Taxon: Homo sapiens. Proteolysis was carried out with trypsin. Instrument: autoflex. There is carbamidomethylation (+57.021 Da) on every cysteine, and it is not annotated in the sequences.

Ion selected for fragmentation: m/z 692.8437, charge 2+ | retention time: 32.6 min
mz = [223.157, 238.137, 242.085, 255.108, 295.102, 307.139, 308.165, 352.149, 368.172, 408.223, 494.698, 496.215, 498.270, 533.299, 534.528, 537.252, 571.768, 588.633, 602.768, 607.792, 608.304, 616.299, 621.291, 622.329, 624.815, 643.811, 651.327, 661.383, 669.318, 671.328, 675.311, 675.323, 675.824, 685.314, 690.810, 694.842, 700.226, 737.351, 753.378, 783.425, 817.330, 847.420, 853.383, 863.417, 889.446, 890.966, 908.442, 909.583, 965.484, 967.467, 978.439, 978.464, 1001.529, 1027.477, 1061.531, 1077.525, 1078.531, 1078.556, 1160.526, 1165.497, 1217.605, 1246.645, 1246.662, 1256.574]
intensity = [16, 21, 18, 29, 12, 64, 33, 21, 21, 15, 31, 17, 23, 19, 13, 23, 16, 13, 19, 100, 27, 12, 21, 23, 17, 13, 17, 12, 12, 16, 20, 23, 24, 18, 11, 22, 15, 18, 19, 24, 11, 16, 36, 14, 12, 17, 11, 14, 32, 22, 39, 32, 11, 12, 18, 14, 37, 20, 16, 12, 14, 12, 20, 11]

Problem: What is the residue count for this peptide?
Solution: 12 amino acid residues.

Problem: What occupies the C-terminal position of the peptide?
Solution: Lysine, K.

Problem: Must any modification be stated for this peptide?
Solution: No reportable modification.

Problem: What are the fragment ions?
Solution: 607.792: y_10++ | 307.139: y_2 | 965.484: b_9 | 978.464: y_8 | 1078.556: b_10 | 1061.531: b_10-NH3 | 737.351: b_7 | 1077.525: y_9 | 863.417: y_7

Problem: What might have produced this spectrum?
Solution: GIHVDQSDLLCK, confident

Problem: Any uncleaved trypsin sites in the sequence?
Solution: Missed cleavages: none.

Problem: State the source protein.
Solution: Rab5 GDP/GTP exchange factor (RABGEF1, Q9UJ41), residues 9 to 20.